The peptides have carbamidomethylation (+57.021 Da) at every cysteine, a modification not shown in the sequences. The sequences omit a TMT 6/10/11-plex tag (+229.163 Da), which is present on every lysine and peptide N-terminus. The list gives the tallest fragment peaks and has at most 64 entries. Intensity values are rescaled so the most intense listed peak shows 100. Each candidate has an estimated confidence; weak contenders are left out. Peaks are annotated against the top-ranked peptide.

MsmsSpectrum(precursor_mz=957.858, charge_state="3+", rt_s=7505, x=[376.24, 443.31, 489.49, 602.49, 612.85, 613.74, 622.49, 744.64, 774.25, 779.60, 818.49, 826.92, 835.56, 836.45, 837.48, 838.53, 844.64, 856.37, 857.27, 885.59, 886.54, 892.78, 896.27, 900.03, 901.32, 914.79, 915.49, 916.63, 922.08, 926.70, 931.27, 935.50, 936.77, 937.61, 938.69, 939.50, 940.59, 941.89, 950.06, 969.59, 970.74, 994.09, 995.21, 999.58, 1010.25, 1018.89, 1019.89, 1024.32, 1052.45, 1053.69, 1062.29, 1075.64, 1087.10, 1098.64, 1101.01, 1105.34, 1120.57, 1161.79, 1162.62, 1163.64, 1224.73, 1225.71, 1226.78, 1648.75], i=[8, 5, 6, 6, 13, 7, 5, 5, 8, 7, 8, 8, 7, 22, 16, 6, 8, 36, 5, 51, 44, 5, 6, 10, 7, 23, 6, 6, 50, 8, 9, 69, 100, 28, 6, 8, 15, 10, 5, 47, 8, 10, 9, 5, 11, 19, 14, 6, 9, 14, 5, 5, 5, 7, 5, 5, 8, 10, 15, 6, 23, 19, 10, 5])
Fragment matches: 376.24: y1, 489.49: y2, 602.49: y3, 885.59: y6, 443.31: y6 2+, 1224.73: y9, 612.85: y9 2+, 856.37: y14 2+, 1018.89: y17 2+, 836.45: b6, 935.50: b7, 994.09: b17 2+, 818.49: b6-H2O, 1225.71: y9 iso1
Best candidate: SYGLSVVPEPAGCTPELPGEIIK
Estimated confidence: 90%
Modified residues: only the fixed ones | Calculated mass: 2870.5505 Da | Share of listed intensity explained: 32% | Bonds covered: 8 of 22 | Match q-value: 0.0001 | Source protein: Ribonuclease 3 (DROSHA, Q9NRR4) | Protein positions: 317-339 | Protein's organism: Homo sapiens | Observed mass: 2870.552 Da | Stretches of unproven order: S1-V6, P8-E9, P10-T14, P15-L17, P18-E20

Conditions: Sample from Homo sapiens. Recorded for this sample: fraction: 5. Digestion: trypsin. Precursors were fragmented using CID; instrument: Orbitrap Fusion Lumos. Fragments were measured at unit resolution, so match them within 0.5 m/z.